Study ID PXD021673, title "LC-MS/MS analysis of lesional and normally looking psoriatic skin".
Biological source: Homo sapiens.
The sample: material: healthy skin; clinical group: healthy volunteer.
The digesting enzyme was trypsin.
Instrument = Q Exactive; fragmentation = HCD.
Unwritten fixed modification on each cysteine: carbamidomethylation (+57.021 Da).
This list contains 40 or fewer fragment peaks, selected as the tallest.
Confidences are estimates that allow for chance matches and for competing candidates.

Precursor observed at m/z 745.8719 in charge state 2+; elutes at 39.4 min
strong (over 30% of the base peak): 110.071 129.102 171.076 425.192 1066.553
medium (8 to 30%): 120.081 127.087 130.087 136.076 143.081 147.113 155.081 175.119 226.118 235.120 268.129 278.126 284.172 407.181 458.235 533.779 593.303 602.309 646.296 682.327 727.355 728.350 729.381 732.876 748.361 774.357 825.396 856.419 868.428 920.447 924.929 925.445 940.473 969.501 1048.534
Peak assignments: 110.071 imm H, 129.102 y1-H2O, 130.087 y1-NH3, 147.113 y1, 235.120 internal HP, 284.172 y2, 407.181 b3-H2O, 425.192 b3, 533.779 y10++, 593.303 y11-H2O++, 602.309 y11++, 856.419 y8, 969.501 y9, 1048.534 y10-H2O, 1066.553 y10
Proposed peptide: TWHPLSADEGLHK (prob. 0.99)
Molecular formula: C67H99N19O20
Theoretical neutral mass: 1489.7314 Da
Explained intensity: 54%
Bond coverage: 6 of 12
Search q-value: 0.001
From protein: Collagen alpha-1(XIV) chain (COL14A1, Q05707)
Position in protein: 643-655
Organism: Homo sapiens
Precursor neutral mass: 1489.729 Da
Specificity: one end was not made by the enzyme